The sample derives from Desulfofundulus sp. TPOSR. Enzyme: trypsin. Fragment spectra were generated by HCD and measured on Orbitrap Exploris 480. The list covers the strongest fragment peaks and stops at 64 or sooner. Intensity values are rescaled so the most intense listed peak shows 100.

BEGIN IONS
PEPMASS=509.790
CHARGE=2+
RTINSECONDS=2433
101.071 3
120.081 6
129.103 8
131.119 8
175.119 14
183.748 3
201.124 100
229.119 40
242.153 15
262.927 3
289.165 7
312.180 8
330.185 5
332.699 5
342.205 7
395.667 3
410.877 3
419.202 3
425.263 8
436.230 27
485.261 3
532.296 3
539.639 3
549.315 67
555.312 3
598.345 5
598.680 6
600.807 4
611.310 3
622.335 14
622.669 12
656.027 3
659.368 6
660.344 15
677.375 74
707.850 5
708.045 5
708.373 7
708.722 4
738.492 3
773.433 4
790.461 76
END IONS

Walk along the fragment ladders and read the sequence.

Precursor: m/z 509.790; charge: 2+; neutral mass: 1017.565 Da.

y-ion series, C-terminus onward, starting at 19.018 (water plus a proton):
y1 175.119: +156.101 = R
y2 289.165: +114.046 = N
y3 436.230: +147.065 = F
y4 549.315: +113.085 = L/I
y5 677.375: +128.060 = Q
y6 790.461: +113.086 = L/I
From the final y ion to the whole peptide (MH+): 228.11 = a gap that may be D + L/I, or E + V, or M + P (this step gives no order)

b series, reading in from the N-terminus, initial value a proton (1.007):
b2 229.119: +228.112 = a gap that may be D + L/I, or E + V, or M + P (this step gives no order)
b3 342.205: +113.086 = L/I

Putting the steps together: [228.112 Da]LQLFNR. This is not a full sequence. I and L are not distinguished.

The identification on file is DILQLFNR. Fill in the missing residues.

DI weighs 228.111, for the gap of 228.112.
Total: 1017.561 Da calculated, 1017.565 Da from the precursor.

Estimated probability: 0.99
Fragment annotation:
175.12 y1
289.17 y2
436.23 y3
549.32 y4
677.38 y5
790.46 y6
229.12 b2
342.21 b3
419.20 y3-17
532.30 y4-17
660.34 y5-17
773.43 y6-17
201.12 a2
242.15 int. LQ
101.07 immonium Q
120.08 immonium F